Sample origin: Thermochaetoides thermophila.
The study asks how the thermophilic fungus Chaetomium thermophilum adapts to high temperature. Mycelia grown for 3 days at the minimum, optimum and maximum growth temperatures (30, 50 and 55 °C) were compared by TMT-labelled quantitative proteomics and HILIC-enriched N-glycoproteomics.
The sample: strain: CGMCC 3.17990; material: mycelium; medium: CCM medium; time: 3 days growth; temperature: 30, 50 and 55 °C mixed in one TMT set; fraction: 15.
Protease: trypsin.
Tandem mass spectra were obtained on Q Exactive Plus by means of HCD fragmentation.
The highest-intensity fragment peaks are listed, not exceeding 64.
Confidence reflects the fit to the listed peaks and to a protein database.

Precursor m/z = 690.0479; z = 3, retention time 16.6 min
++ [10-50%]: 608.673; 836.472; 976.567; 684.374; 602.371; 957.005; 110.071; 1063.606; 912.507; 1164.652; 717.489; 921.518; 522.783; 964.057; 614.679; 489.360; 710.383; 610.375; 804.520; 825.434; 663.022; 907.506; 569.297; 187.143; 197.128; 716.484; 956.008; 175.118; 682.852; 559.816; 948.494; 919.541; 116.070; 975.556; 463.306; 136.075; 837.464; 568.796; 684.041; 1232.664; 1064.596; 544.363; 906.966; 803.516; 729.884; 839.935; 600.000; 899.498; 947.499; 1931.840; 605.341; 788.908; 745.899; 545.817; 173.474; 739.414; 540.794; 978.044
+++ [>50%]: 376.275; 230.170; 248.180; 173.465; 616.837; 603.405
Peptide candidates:
1) (+229.16)-K(+229.16)IC(+57.02)EENPEFSK(+229.16) [almost certain, 99%]
Modified residues: a TMT 6/10/11-plex tag on the N-terminus, a TMT 6/10/11-plex tag on K1, carbamidomethylation on C3 and a TMT 6/10/11-plex tag on K11; Molecular formula: C83[13C]12H153N18[15N]3O27S; Precursor mass error: -2.9 ppm; Matched intensity: 26%; Bonds covered: 6 of 10; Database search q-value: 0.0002; From protein: SANT domain-containing protein (CTHT_0015680, G0S219); Neutral mass: 2067.122 Da; Stretches of unproven order: K1-E5
Labelled peaks: 230.170 intact tag, 376.275 y1+, 463.306 y2+, 559.816 b5++, 610.375 y3+, 616.837 b6++, 684.041 p-H2O+++, 684.374 p-NH3+++, 729.884 b8++, 739.414 y4+, 836.472 y5+, 1232.664 b6+